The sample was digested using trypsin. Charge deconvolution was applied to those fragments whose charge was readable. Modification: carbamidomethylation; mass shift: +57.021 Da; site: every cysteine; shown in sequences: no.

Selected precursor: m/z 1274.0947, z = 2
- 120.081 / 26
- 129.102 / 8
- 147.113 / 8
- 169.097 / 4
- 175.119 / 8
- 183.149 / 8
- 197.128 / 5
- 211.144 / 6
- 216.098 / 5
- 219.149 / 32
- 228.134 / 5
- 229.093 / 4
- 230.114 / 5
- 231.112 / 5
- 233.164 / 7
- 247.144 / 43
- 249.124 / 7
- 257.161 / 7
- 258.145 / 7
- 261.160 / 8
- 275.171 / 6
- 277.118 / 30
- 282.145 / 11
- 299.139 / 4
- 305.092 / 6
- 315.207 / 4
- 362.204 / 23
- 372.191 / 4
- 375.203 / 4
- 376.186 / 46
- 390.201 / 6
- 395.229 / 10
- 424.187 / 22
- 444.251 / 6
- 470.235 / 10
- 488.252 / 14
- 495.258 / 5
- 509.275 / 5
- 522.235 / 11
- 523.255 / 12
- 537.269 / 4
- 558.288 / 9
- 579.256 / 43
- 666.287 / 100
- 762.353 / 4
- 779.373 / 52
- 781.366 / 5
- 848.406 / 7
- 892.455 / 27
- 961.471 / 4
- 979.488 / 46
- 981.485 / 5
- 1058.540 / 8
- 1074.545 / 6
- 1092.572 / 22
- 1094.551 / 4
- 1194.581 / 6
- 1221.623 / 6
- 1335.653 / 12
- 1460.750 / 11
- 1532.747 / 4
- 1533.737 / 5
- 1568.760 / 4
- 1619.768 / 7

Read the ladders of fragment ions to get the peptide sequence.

The precursor at m/z 1274.0947 with charge 2+ has a neutral mass of 2546.175 Da.

y ladder, starting at 19.018 for water plus a proton, read from the C-terminus:
y1 147.113: +128.095 = K
y2 275.171: +128.058 = Q
y3 362.204: +87.033 = S
y4 522.235: +160.031 = C(+57.02)
y5 579.256: +57.021 = G
y6 666.287: +87.031 = S
y7 779.373: +113.086 = L/I
y8 892.455: +113.082 = L/I
y9 979.488: +87.033 = S
y10 1092.572: +113.084 = L/I
y11 1221.623: +129.051 = E
y12 1335.653: +114.030 = N
Last y -> MH+ (whole peptide): 1211.53 = a gap of unknown composition

b ladder, read from the N-terminal end, beginning with a proton (1.007):
b2 247.144: +246.137 = a gap, perhaps F + V
b3 376.186: +129.042 = E
b4 523.255: +147.069 = F

Between the cleavages of b 523.255 and y 1335.653, by the precursor mass: 689.28 = a gap of unknown composition

Partial sequence: <gap 246.137>EF<gap 689.28>NELSLLSGCSQK. Leu and Ile weigh the same, so both are written L.

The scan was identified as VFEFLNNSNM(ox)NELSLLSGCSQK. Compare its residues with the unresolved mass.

Gap 246.137 -> VF (246.137)
Gap 689.28 -> LNNSNM(ox) (689.280)
Its calculated mass is 2546.178 Da, and the precursor gives 2546.175.

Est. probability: 99%
Fragment annotation: 120.081 imm(F), 129.102 y1-H2O, 147.113 y1, 216.098 internal-SQ, 219.149 a2, 228.134 internal-LN, 229.093 internal-NN, 233.164 internal-FL-CO, 247.144 b2, 249.124 internal-FE-CO, 257.161 y2-H2O, 258.145 y2-NH3, 261.160 internal-FL, 275.171 y2, 277.118 internal-FE, 305.092 internal-SGC, 362.204 y3, 372.191 internal-EFL-H2O, 375.203 internal-FLN, 376.186 b3, 390.201 internal-EFL, 424.187 internal-FEF, 495.258 a4, 522.235 y4, 523.255 b4, 537.269 internal-FEFL, 579.256 y5, 666.287 y6, 779.373 y7, 892.455 y8, 961.471 y9-H2O, 979.488 y9, 1092.572 y10, 1221.623 y11, 1335.653 y12, 1532.747 y14-CH4SO, 1619.768 y15-CH4SO